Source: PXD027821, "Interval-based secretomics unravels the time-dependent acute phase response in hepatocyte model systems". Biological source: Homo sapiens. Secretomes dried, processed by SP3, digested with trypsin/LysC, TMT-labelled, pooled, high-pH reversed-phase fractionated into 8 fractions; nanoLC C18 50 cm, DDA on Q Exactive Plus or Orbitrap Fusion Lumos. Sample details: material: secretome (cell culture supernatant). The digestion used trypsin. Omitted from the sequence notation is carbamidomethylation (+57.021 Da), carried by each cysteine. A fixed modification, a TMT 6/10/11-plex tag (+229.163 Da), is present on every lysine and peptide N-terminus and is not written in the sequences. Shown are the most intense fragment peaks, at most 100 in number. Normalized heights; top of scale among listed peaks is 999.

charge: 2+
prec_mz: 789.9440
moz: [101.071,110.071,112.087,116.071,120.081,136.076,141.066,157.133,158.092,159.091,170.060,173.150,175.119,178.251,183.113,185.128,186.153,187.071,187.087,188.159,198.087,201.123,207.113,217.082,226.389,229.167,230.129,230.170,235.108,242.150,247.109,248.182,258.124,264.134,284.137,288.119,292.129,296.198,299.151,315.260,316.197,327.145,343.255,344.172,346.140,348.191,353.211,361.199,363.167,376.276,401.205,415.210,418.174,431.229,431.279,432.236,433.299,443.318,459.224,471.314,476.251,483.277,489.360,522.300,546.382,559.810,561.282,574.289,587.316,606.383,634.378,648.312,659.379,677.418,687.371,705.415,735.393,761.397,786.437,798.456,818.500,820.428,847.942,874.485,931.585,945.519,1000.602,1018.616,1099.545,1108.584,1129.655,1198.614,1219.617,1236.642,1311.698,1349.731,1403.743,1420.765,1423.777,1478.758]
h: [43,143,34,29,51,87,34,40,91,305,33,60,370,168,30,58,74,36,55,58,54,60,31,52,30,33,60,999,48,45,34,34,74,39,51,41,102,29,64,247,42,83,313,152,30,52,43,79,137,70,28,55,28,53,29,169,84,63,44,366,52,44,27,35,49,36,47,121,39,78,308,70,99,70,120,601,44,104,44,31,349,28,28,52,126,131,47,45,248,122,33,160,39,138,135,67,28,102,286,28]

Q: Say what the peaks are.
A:
101.071	Imm-Q
112.087	Imm-R-NH3
136.076	Imm-Y
157.133	int(AI-CO)
158.092	y1-NH3
159.091	Imm-W
175.119	y1
183.113	int(IS-H2O)
185.128	int(AI)
201.123	int(IS)
207.113	int(YA-CO)
217.082	int(SE)
230.129	int(AW-CO)
230.170	intact tag
235.108	int(YA)
258.124	int(AW)
264.134	int(QY-CO)
288.119	int(SEA)
292.129	int(QY)
315.260	a1
343.255	b1
344.172	y2-NH3
348.191	int(YAI)
361.199	y2
363.167	int(QYA)
401.205	int(ISEA)
415.210	y3-NH3
432.236	y3
443.318	a2
471.314	b2
476.251	int(QYAI)
561.282	y4
606.383	a3
634.378	b3
648.312	y5
677.418	a4
705.415	b4
761.397	y6
818.500	b5
874.485	y7
931.585	b6
945.519	y8
1000.602	b7-H2O
1018.616	b7
1108.584	y9
1129.655	b8-H2O
1219.617	y10-NH3
1236.642	y10

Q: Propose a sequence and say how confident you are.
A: {"LQYAIISEAWR": "99%"}

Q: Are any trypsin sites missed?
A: Zero.

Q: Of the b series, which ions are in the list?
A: b1, b2, b3, b4, b5, b6 and b7.